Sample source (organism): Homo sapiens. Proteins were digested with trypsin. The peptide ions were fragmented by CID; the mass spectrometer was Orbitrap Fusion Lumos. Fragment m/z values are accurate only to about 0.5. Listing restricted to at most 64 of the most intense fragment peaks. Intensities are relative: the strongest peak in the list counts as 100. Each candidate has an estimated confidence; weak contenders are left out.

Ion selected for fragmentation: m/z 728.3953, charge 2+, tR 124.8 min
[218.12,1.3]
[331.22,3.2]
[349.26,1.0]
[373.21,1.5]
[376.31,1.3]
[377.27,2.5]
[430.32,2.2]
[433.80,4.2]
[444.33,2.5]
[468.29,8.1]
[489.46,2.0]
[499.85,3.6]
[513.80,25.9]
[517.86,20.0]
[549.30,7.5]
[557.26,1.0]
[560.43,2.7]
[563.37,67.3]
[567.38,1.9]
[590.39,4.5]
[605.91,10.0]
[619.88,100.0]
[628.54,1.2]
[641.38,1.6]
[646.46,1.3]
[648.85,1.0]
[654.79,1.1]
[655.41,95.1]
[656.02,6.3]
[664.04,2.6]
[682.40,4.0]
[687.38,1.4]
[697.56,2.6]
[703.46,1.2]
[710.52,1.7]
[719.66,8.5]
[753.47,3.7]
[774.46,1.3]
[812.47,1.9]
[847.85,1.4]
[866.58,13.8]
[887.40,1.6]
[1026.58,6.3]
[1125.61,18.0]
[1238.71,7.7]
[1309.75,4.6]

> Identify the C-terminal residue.
Glutamine, written Q.

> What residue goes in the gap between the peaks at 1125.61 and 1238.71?
gap=113.10; residue=leucine or isoleucine (L/I); residue mass=113.08

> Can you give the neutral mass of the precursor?
Take the m/z, subtract 1.00728, multiply what remains by 2, and you get 1454.776 Da.

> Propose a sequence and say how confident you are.
1. (+229.16)-SLHDALC(+57.02)VLAQ	0.99

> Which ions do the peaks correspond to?
b9^2 = 619.88 | b10^2 = 655.41 | b8^2 = 563.37 | y9^2 or b7^2 = 513.80 | b8 = 1125.61 | b6 = 866.58 | parent-18^2 = 719.66 | b9 = 1238.71 | b3-18 = 549.30 | b10 = 1309.75 | y5 = 590.39 | b6^2 = 433.80 | b4 = 682.40 | b5 = 753.47 | y3 = 331.22 | b5^2 = 377.27 | b3 = 567.38 | y2 = 218.12

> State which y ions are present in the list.
y2, y3 and y5.

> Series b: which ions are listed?
b3, b4, b5, b6, b8, b9 and b10.